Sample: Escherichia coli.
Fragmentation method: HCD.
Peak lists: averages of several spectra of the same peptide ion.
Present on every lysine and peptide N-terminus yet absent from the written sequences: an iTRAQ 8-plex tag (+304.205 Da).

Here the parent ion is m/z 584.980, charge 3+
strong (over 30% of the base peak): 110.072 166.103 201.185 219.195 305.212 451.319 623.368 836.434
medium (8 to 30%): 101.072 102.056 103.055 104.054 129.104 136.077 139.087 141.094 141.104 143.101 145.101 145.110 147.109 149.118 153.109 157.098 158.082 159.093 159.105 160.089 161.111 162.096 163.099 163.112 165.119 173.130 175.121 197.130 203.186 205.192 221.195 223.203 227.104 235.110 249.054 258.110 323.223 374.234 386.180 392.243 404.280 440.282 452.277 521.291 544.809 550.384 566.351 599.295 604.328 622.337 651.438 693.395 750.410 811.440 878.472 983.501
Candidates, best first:
  SETVDFFGDK: high, 99%
Chemical formula: C65[13C]14H121N17[15N]2O25; Intensity explained: 27%; Bond coverage: 8 of 9; Protein: Biotin sulfoxide reductase (bisC, P20099); Residues: 226-235; Organism: Escherichia coli
Identified fragments: 451.32 y1+; 566.35 y2+; 623.37 y3+; 392.24 b1+; 521.29 b2+; 622.34 b3+; 836.43 b5+; 983.50 b6+; 604.33 b3-H2O+; 102.06 immonium E; 305.21 cleaved tag